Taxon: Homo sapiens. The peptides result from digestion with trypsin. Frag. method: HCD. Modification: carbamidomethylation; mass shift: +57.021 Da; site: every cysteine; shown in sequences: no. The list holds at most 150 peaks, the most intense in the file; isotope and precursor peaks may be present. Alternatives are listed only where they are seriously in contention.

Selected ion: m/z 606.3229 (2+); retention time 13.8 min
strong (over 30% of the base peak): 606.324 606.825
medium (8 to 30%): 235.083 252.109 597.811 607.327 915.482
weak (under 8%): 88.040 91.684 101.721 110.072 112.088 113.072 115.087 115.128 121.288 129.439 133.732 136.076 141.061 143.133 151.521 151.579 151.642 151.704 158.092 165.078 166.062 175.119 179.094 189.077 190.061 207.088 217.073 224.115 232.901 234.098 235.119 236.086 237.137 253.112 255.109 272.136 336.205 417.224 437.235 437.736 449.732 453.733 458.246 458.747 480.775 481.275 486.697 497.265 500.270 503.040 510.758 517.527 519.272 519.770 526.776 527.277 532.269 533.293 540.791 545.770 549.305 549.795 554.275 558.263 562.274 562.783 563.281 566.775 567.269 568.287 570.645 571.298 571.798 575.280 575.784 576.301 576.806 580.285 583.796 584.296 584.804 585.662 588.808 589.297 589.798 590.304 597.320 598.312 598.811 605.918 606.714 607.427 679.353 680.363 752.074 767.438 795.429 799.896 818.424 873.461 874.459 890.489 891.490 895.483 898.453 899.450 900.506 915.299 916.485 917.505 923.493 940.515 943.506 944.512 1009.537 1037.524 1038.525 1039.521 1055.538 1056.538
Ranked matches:
#1 NHPR[Dimethyl]VYQNR 0.80
Peak identities: 606.324 -> parent 2+, 606.825 -> parent 2+ M+1, 607.327 -> parent 2+ M+2, 252.109 -> b2, 597.811 -> parent-NH3 2+, 235.083 -> b2-NH3, 598.312 -> parent-NH3 2+ M+1, 175.119 -> y1, 110.072 -> immonium H, 224.115 -> a2, 943.506 -> y7-NH3, 679.353 -> y5, 253.112 -> b2 M+1, 580.285 -> y4, 597.320 -> parent-H2O 2+, 1037.524 -> b8, 480.775 -> y7 2+, 112.088 -> immonium R-NH3, 272.136 -> y2-NH3, 944.512 -> y7-NH3 M+1, 598.811 -> parent-NH3 2+ M+2, 1038.525 -> b8 M+1, 481.275 -> y7 2+ M+1, 549.305 -> y8 2+, 1009.537 -> a8, 236.086 -> b2-NH3 M+1, 234.098 -> b2-H2O, 158.092 -> y1-NH3, 540.791 -> y8-NH3 2+, 533.293 -> b4, 795.429 -> b6, 235.119 -> int HP, 562.274 -> y4-H2O, 136.076 -> immonium Y, 453.733 -> b7-NH3 2+, 1039.521 -> b8 M+2, 767.438 -> a6, 923.493 -> b7, 519.272 -> b8 2+, 417.224 -> y3, 519.770 -> b8 2+ M+1, 510.758 -> b8-NH3 2+